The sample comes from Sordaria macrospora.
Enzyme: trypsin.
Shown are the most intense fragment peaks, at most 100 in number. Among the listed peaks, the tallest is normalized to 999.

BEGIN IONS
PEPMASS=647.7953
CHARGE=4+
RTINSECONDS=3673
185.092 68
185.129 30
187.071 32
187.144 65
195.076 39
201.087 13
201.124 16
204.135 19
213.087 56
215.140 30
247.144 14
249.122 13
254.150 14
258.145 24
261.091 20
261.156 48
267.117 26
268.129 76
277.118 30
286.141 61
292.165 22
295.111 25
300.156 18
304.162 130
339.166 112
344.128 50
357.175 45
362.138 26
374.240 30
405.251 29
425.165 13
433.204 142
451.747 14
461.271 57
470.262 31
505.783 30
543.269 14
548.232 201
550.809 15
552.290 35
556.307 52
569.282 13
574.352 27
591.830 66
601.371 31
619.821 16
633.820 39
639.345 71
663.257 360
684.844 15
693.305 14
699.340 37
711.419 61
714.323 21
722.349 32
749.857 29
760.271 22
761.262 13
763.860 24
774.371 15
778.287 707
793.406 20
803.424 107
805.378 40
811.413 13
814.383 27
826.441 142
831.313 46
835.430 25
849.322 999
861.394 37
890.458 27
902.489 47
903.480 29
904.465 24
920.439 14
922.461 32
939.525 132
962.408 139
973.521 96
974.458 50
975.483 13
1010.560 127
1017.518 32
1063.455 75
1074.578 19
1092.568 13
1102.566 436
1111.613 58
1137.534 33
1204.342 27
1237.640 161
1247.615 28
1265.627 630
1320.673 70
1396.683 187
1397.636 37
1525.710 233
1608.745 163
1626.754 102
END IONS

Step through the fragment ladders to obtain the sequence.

For the precursor at m/z 647.7953 in charge state 4+, the neutral mass is 2587.152 Da.

y ions in order from the C-terminus, measured from water plus a proton (19.018):
y2 304.162: +285.144 = tentatively E + R, or V + W, order unknown
y3 433.204: +129.042 = E
y4 548.232: +115.028 = D
y5 663.257: +115.025 = D
y6 778.287: +115.030 = D
y7 849.322: +71.035 = A
y8 962.408: +113.086 = L/I
y9 1063.455: +101.047 = T
Last y -> MH+ (whole peptide): 1524.70 = a gap that this step does not resolve

Take a proton (1.007) as the start and read the b series from the N-terminus:
b2 292.165: +291.158 = tentatively K + Y, order unknown
b3 405.251: +113.086 = L/I
b? 803.424: +398.173 = a gap that this step does not resolve
b? 902.489: +99.065 = V
b? 973.521: +71.032 = A
b? 1102.566: +129.045 = E
b? 1265.627: +163.061 = Y
b? 1396.683: +131.056 = M
b? 1525.710: +129.027 = E
b? 1626.754: +101.044 = T

Result: <gap 291.158>L<gap 398.173>VAEYMETLADDDE<gap 285.144>, incomplete where a mass is shown. Read L as L or I.

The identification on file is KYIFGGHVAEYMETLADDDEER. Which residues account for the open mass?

- KY: calculated 291.158, observed 291.158
- FGGH: calculated 398.170, observed 398.173
- ER: calculated 285.144, observed 285.144
Whole peptide: calculated 2587.154 Da, measured 2587.152.

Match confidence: almost certain
Matched peaks:
849.32	y7
778.29	y6
1265.63	b11
1102.57	b10
663.26	y5
1525.71	b13
548.23	y4
1396.68	b12
1608.75	b14-H2O
1237.64	a11
433.20	y3
962.41	y8
304.16	y2
803.42	b7
1626.75	b14
973.52	b9
1063.46	y9
187.14	int TL-CO
344.13	int MET-H2O
902.49	b8
831.31	y7-H2O
805.38	b14-NH3++
187.07	int AD
185.13	int LA
215.14	int TL
405.25	b3
1247.62	b11-H2O
362.14	int MET
267.12	int YM-CO
295.11	int YM
760.27	y6-H2O
292.17	b2
261.09	int ME
1074.58	a10
300.16	int VAE
543.27	b10-NH3++
451.75	b8++
201.09	int AE
425.17	y7++
761.26	y6-NH3